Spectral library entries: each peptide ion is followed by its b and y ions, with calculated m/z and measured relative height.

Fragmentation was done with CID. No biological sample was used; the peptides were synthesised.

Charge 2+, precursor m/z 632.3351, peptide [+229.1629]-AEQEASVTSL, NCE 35
219.134;0.030 y2
320.182;0.110 y3
419.250;0.020 y4
506.282;0.030 y5
558.308;1.000 b3
687.351;0.010 b4
758.388;0.050 b5
845.420;0.040 b6
944.489;0.280 b7
1045.536;0.070 b8

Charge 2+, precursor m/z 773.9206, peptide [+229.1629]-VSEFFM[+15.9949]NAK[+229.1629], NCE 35
329.239;0.490 b1
376.276;0.860 y1
416.271;0.190 b2
428.233;0.020 y5 2+
447.313;0.230 y2
501.768;0.020 y6 2+
545.313;0.740 b3
561.356;0.310 y3
566.289;0.030 y7 2+
609.805;0.130 y8 2+
692.382;0.490 b4
708.391;1.000 y4
839.450;0.790 b5
855.460;0.210 y5
986.485;0.140 b6
1002.528;0.340 y6
1100.528;0.100 b7
1131.571;0.110 y7
1171.566;0.400 b8
1218.603;0.550 y8

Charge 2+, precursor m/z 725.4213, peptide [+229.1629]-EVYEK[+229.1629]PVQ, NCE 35
343.198;0.040 y3
359.213;0.180 b1
458.281;0.170 b2
554.326;0.680 b5 2+
602.853;0.120 b6 2+
621.345;0.140 b3
652.387;1.000 b7 2+
700.456;0.240 y4
750.387;0.220 b4
829.498;0.080 y5
992.561;0.210 y6
1091.630;0.140 y7
1107.645;0.130 b5
1303.766;0.010 b7

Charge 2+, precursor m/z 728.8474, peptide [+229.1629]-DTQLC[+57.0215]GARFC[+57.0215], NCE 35
326.117;0.100 y2
345.197;0.440 b1
442.199;0.010 y7 2+
446.245;0.060 b2
482.218;0.050 y3
553.255;0.070 y4
556.752;0.040 y9 2+
566.293;1.000 b8 2+
574.303;0.320 b3
610.277;0.210 y5
639.827;0.310 b9 2+
687.387;0.380 b4
770.307;0.240 y6
847.418;0.270 b5
883.391;0.220 y7
904.440;0.170 b6
975.477;0.200 b7
1011.450;0.130 y8
1112.498;0.730 y9
1131.578;0.030 b8
1278.646;0.010 b9

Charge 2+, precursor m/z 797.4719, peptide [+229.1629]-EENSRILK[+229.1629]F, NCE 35
359.213;0.100 b1
423.219;0.020 b5 2+
479.761;0.030 b6 2+
488.255;0.120 b2
496.826;0.020 y6 2+
523.344;0.170 y2
536.303;0.060 b7 2+
553.848;0.250 y7 2+
602.298;0.080 b3
618.369;0.500 y8 2+
636.428;0.120 y3
689.330;0.050 b4
714.932;1.000 b8 2+
749.512;0.200 y4
845.431;0.100 b5
905.613;0.030 y5
958.516;0.040 b6
992.645;0.060 y6
1071.600;0.110 b7
1106.688;0.120 y7
1235.731;0.080 y8

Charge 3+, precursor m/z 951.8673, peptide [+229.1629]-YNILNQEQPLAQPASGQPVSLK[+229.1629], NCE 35
376.276;0.180 y1
386.760;0.020 y5 2+
450.789;0.020 y6 2+
479.300;0.020 y7 2+
489.360;0.050 y2
507.276;0.020 b2
576.392;0.180 y3
606.861;0.580 y10 2+
620.361;0.090 b3
670.890;0.130 y11 2+
675.460;0.070 y4
706.409;0.070 y12 2+
733.445;0.220 b4
772.513;0.800 y5
811.477;0.610 y14 2+
847.488;0.130 b5
875.507;0.090 y15 2+
900.572;0.160 y6
940.028;0.070 y16 2+
957.593;0.060 y7
975.546;0.080 b6
1004.057;0.040 y17 2+
1044.625;0.150 y8
1061.079;0.070 y18 2+
1104.589;0.180 b7
1115.662;0.040 y9
1117.621;0.050 y19 2+
1174.163;0.030 y20 2+
1212.715;1.000 y10
1231.184;0.060 y21 2+
1232.647;0.990 b8
1340.774;0.120 y11
1411.811;0.030 y12
1442.784;0.060 b10
1513.821;0.170 b11
1621.948;0.010 y14
1641.880;0.280 b12
1750.006;0.010 y15

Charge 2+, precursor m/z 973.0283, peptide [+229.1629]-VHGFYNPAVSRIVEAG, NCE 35
329.239;0.151 b1
466.298;0.129 b2
523.319;0.129 b3
556.807;0.032 y11 2+
558.295;0.108 b8 2+
607.830;0.054 b9 2+
644.373;0.097 y6
651.346;0.011 b10 2+
670.387;0.151 b4
711.872;0.043 y13 2+
729.396;0.226 b11 2+
731.405;0.140 y7
740.383;0.021 y14 2+
785.938;0.925 b12 2+
808.913;0.247 y15 2+
830.473;0.129 y8
833.451;0.129 b5
835.472;0.301 b13 2+
899.994;1.000 b14 2+
901.510;0.097 y9
935.512;0.365 b15 2+
947.494;0.344 b6
998.563;0.365 y10
1044.546;0.011 b7
1112.606;0.183 y11
1115.583;0.054 b8
1214.652;0.129 b9
1275.669;0.247 y12
1301.684;0.011 b10
1422.738;0.140 y13
1479.759;0.387 y14
1616.818;0.473 y15

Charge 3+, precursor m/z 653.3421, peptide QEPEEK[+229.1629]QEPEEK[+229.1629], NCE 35
258.108;0.070 b2
317.684;0.010 y3 2+
355.161;0.010 b3
366.210;0.410 y4 2+
376.276;0.110 y1
430.732;0.030 y5 2+
484.204;0.020 b4
485.756;0.410 b6 2+
494.761;0.030 y6 2+
505.318;0.130 y2
549.785;0.060 b7 2+
613.246;0.100 b5
614.306;0.580 b8 2+
634.361;0.130 y3
662.833;0.010 b9 2+
673.390;0.150 y7 2+
727.354;0.030 b10 2+
731.414;1.000 y4
791.875;0.030 b11 2+
802.433;0.020 y9 2+
850.959;0.590 y10 2+
860.456;0.070 y5
970.504;0.040 b6
988.515;0.030 y6
1227.605;0.010 b8